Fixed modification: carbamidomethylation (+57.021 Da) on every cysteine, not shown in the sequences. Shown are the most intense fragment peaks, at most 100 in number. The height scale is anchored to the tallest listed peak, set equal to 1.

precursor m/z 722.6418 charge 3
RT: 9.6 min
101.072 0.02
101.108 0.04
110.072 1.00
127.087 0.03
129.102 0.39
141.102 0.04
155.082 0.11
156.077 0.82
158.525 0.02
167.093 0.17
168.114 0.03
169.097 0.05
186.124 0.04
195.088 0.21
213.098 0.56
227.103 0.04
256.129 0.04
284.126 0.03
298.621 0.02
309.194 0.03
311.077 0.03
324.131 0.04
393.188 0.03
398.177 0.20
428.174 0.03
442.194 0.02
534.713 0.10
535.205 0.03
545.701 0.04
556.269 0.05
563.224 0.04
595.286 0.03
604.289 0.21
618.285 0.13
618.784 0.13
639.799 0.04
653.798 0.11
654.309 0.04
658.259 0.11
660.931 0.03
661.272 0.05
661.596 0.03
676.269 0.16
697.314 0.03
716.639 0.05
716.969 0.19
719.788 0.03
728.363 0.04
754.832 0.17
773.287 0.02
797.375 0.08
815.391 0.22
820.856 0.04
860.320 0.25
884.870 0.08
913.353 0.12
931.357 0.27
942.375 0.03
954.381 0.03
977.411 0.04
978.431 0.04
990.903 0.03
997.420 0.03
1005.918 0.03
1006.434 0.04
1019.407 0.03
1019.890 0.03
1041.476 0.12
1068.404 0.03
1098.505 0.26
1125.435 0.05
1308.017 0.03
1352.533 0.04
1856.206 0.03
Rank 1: KGPASDTASPEGHASDMEGQGH (99%)
PTMs: none; Calculated monoisotopic mass: 2164.9080 Da; Precursor mass error: -2.0 ppm; Cleavages seen: 15 of 21; Protein: L-amino-acid oxidase (IL4I1, Q96RQ9); Observed mass: 2164.904 Da
Assigned peaks: y1 156.077, y2 213.098, y4 398.177, y6 658.259, y7 773.287, y8 860.320, y9 931.357, y10 1068.404, y10(2+) 534.713, y11 1125.435, y11(2+) 563.224, y13(2+) 676.269, y14(2+) 719.788, y19(2+) 942.375, y20(2+) 990.903, y21(2+) 1019.407, b2 186.124, b6 556.269, b8 728.363, b9 815.391, b11 1041.476, b12 1098.505, b13(2+) 618.285, b14(2+) 653.798, b15(2+) 697.314, b16(2+) 754.832, b18(2+) 884.870, b20(2+) 977.411, b21(2+) 1005.918, y2-H2O 195.088, y3-NH3 324.131, y9-H2O 913.353, b2-H2O 168.114, b2-NH3 169.097, b9-H2O 797.375, b21-NH3(2+) 997.420, a1 101.108, precursor-H2O(3+) 716.639, precursor-NH3(3+) 716.969, int GP-CO 127.087, int GP 155.082, int PE 227.103, int PAS 256.129, imm(Q) 101.072, imm(H) 110.072, b13(2+) 13C 618.784

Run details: The sample comes from Homo sapiens. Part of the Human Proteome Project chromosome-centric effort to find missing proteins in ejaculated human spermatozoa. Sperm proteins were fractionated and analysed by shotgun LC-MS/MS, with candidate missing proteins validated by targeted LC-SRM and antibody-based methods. Sample conditions: material: ejaculated spermatozoa. Fragmentation method: HCD.